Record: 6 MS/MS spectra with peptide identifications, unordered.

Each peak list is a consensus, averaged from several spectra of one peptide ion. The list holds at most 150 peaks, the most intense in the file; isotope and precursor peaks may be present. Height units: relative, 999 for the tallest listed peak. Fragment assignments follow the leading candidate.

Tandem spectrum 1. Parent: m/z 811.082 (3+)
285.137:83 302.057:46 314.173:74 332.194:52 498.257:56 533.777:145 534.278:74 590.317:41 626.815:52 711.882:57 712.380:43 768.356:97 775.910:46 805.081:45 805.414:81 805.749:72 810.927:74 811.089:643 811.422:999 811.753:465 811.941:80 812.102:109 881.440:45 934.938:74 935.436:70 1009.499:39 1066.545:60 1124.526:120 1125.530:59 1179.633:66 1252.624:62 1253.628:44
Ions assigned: 332.194 [y4], 768.356 [y8], 881.440 [y9], 1009.499 [y10], 1124.526 [y11], 1252.624 [y12], 626.815 [y12²⁺], 498.257 [b10²⁺], 1066.545 [b11], 533.777 [b11²⁺], 1179.633 [b12], 590.317 [b12²⁺], 711.882 [b14²⁺], 775.910 [b15²⁺], 805.081 [precursor-H2O³⁺], 805.414 [precursor-NH3³⁺], 811.089 [precursor³⁺], 534.278 [b11²⁺ 13C], 712.380 [b14²⁺ 13C], 805.749 [precursor-NH3³⁺ 13C], 811.422 [precursor³⁺ 13C], 811.753 [precursor³⁺ 13C2], 1125.530 [y11 13C], 1253.628 [y12 13C]
Interpretation: RNLGHTTASGAIKDQISGYEGGAK (probable)
Organism: Escherichia coli; Order taken from the database: R1-G10, S17-E20, G21-K24

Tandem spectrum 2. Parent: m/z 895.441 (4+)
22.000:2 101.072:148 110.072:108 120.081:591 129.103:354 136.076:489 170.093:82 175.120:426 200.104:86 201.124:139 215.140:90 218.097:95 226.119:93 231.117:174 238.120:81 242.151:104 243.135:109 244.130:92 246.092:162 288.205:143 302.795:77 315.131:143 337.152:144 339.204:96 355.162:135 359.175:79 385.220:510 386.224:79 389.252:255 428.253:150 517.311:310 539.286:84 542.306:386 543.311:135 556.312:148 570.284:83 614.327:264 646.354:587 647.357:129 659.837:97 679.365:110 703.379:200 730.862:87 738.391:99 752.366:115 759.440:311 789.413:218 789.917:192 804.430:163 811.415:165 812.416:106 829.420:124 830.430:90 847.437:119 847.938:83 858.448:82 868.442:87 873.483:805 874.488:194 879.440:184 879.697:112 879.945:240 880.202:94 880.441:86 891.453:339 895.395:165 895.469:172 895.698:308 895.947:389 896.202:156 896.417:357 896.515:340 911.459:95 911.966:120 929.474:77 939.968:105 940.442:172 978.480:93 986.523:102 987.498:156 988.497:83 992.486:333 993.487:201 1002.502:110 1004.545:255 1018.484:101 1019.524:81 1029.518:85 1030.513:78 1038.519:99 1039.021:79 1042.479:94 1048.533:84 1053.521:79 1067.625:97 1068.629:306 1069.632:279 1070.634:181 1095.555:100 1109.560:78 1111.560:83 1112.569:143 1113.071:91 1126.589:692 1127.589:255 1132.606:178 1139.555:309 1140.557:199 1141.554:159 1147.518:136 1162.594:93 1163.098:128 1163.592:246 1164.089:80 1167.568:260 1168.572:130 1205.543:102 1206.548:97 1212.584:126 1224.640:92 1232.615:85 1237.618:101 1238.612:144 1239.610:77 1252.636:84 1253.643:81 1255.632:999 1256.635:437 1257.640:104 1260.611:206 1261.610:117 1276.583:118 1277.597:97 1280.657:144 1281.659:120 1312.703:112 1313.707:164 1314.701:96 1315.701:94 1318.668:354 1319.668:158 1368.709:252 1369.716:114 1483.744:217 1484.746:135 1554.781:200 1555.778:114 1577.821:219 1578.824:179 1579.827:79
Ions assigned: 940.442 [y8], 1053.521 [y9], 1167.568 [y10], 1280.657 [y11], 1577.821 [y14], 789.413 [y14²⁺], 868.442 [y16²⁺], 911.966 [y17²⁺], 385.220 [b3], 829.420 [b7], 992.486 [b8], 1139.555 [b9], 570.284 [b9²⁺], 1252.636 [b10], 129.103 [y1-H2O], 811.415 [b7-H2O], 1111.560 [a9], 1224.640 [a10], 428.253 [int(SIIN)], 120.081 [imm(F)], 136.076 [imm(Y)], 386.224 [b3 13C], 789.917 [y14²⁺ 13C], 812.416 [b7-H2O 13C], 830.430 [b7 13C], 993.487 [b8 13C], 1140.557 [b9 13C], 1141.554 [b9 13C2], 1168.572 [y10 13C], 1253.643 [b10 13C], 1281.659 [y11 13C], 1578.824 [y14 13C], 1579.827 [y14 13C2]
Interpretation: RLDPPYSYFIENNFSGTPSIININEDSGYKK (probable)
Order taken from the database: R1-D3, P4-S7, E11-F14, G16-T17, P18-I20, N24-K31

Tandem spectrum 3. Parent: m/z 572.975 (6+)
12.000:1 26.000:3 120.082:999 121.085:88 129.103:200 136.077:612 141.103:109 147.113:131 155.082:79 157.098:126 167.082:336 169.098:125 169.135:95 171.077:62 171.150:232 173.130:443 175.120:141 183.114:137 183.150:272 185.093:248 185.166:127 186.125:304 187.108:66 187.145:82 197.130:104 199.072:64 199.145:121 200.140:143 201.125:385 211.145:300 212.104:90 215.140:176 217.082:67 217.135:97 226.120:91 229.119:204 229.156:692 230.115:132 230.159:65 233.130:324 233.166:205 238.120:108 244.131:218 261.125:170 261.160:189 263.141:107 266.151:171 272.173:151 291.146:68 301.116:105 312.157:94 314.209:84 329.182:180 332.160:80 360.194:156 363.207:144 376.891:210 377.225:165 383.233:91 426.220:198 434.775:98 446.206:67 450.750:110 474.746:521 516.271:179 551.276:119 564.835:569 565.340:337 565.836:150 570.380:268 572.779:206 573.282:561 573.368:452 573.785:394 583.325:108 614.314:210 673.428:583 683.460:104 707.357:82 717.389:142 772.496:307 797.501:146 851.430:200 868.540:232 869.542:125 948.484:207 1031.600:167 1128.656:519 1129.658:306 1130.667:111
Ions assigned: 175.120 [y1], 272.173 [y2], 570.380 [y5], 683.460 [y6], 797.501 [y7], 868.540 [y8], 434.775 [y8²⁺], 1031.600 [y9], 1128.656 [y10], 564.835 [y10²⁺], 376.891 [y10³⁺], 201.125 [b2], 314.209 [b3], 614.314 [b6], 183.114 [b2-H2O], 173.130 [a2], 301.116 [int(DNA)], 332.160 [int(PYA)], 360.194 [int(VPY)], 446.206 [int(PYAN)], 120.082 [imm(F)], 136.077 [imm(Y)], 121.085 [imm(F) 13C], 377.225 [y10³⁺ 13C], 565.340 [y10²⁺ 13C], 565.836 [y10²⁺ 13C2], 869.542 [y8 13C], 1129.658 [y10 13C], 1130.667 [y10 13C2]
Interpretation: SLIDNALYGTQQVADTLFAPSVPYANLGLKPR (probable)
Order taken from the database: S1-L2, D4-A6, L7-V22, G28-K30

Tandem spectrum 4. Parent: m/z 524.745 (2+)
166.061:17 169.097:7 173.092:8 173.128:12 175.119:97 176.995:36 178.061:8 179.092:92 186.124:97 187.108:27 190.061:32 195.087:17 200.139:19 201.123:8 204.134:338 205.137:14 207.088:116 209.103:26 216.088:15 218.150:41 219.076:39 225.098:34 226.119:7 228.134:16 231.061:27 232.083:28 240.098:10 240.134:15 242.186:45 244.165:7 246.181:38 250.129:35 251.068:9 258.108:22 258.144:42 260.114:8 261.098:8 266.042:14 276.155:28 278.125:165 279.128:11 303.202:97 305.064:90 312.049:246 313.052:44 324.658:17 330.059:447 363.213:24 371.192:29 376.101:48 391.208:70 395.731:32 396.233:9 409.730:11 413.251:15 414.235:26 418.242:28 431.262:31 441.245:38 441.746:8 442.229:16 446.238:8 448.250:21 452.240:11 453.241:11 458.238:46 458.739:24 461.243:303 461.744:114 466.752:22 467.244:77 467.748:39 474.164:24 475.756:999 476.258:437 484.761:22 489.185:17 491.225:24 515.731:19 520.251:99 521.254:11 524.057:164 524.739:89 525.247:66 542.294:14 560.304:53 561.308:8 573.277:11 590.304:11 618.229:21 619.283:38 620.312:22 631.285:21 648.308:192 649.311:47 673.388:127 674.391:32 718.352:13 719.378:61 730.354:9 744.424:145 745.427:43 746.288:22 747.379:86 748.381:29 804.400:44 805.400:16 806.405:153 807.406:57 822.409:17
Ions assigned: 204.134 [y2], 303.202 [y3], 431.262 [y4], 560.304 [y5], 673.388 [y6], 744.424 [y7], 441.245 [y8²⁺], 305.064 [b2], 376.101 [b3], 489.185 [b4], 618.229 [b5], 746.288 [b6], 186.124 [y2-H2O], 187.108 [y2-NH3], 413.251 [y4-H2O], 414.235 [y4-NH3], 542.294 [y5-H2O], 207.088 [b2-H3PO4], 278.125 [b3-H3PO4], 391.208 [b4-H3PO4], 520.251 [b5-H3PO4], 648.308 [b6-H3PO4], 324.658 [b6-H3PO4²⁺], 747.379 [b7-H3PO4], 804.400 [b8-H3PO4], 475.756 [precursor-H3PO4²⁺], 524.739 [precursor²⁺], 200.139 [int(QV-CO)], 209.103 [int(HA)], 228.134 [int(QV)], 240.098 [int(EQ-H2O)], 258.108 [int(EQ)], 371.192 [int(IEQ)], 442.229 [int(AIEQ)], 205.137 [y2 13C], 279.128 [b3-H3PO4 13C], 441.746 [y8²⁺ 13C], 476.258 [precursor-H3PO4²⁺ 13C], 521.254 [b5-H3PO4 13C], 525.247 [precursor²⁺ 13C], 561.308 [y5 13C], 649.311 [b6-H3PO4 13C], 674.391 [y6 13C], 745.427 [y7 13C], 748.381 [b7-H3PO4 13C], 805.400 [b8-H3PO4 13C]
Interpretation: S[+79.9663]HAIEQVGK (secure)
Organism: Escherichia coli; Order taken from the database: G8-K9

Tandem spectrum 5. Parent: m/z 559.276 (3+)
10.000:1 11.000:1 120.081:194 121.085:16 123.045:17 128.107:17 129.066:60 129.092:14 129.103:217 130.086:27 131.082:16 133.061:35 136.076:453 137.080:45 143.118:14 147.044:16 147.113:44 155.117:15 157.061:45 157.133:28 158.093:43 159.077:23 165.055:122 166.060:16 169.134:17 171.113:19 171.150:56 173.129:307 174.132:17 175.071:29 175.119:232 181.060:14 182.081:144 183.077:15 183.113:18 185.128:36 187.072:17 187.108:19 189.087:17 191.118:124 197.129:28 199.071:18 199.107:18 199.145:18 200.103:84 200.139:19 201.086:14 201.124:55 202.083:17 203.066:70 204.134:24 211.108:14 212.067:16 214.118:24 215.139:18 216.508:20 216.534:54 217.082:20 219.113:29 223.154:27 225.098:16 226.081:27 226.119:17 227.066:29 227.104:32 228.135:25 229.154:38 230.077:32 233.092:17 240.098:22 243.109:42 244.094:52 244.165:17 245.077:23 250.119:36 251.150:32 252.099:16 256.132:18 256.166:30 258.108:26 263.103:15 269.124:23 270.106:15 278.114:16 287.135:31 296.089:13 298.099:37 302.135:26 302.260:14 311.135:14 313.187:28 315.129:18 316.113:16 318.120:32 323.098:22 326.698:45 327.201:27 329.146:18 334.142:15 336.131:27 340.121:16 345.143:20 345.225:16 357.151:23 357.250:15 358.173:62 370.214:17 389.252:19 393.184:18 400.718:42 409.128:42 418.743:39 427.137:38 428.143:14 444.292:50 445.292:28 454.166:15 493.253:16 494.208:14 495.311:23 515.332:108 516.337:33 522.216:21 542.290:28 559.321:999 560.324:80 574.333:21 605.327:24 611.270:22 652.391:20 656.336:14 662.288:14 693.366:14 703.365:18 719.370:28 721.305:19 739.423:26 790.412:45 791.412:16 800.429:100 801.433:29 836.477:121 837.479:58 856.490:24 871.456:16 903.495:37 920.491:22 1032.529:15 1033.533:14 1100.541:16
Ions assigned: 147.113 [y1], 389.252 [y3], 605.327 [y5], 719.370 [y6], 790.412 [y7], 903.495 [y8], 1032.529 [y9], 201.124 [b2], 129.103 [y1-H2O], 130.086 [y1-NH3], 183.113 [b2-H2O], 173.129 [a2], 174.132 [a2 13C], 791.412 [y7 13C], 1033.533 [y9 13C]
Interpretation: SLEDAQELANSENKK (probable)
Order taken from the database: S1-L2, E3-Q6, S11-E12, N13-K14

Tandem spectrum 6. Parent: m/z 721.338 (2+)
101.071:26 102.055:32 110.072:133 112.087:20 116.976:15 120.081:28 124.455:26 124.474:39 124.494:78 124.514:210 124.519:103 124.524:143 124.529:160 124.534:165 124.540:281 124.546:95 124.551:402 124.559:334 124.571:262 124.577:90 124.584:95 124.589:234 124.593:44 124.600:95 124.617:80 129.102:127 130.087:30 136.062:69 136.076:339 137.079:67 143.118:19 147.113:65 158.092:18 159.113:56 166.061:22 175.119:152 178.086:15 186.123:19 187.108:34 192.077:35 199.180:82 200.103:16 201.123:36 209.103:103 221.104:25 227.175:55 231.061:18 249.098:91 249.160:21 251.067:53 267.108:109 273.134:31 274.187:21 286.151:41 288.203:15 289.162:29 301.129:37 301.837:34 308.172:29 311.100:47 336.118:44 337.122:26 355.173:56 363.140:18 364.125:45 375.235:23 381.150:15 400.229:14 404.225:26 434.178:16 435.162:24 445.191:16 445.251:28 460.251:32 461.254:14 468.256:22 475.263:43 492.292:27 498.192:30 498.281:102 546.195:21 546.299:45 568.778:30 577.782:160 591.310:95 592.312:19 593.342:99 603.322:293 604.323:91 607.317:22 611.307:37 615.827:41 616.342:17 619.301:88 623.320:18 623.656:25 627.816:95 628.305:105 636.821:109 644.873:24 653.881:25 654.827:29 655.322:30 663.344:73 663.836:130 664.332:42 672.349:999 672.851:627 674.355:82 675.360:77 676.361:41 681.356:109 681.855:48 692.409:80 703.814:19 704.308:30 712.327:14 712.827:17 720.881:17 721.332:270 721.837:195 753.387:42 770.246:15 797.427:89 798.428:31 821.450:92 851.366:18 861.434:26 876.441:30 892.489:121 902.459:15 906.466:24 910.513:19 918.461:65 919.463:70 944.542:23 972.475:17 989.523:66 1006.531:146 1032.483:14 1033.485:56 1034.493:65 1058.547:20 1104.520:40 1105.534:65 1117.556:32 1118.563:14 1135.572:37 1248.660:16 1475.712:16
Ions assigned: 175.119 [y1], 288.203 [y2], 375.235 [y3], 591.310 [y5], 876.441 [y8], 989.523 [y9], 286.151 [b2], 851.366 [b7], 158.092 [y1-NH3], 1058.547 [y10-H3PO4], 355.173 [b3-H3PO4], 468.256 [b4-H3PO4], 753.387 [b7-H3PO4], 672.349 [precursor-H3PO4²⁺], 712.327 [precursor-H2O²⁺], 712.827 [precursor-NH3²⁺], 721.332 [precursor²⁺], 102.055 [imm(E)], 112.087 [imm(R-NH3)], 592.312 [y5 13C], 672.851 [precursor-H3PO4²⁺ 13C], 721.837 [precursor²⁺ 13C]
Interpretation: RES[+79.9663]LGLDSESIR (probable)
Organism: Escherichia coli; Order taken from the database: R1-E2, G5-D7, S8-E9

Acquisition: Derived from Escherichia coli. Method used for fragmentation: HCD.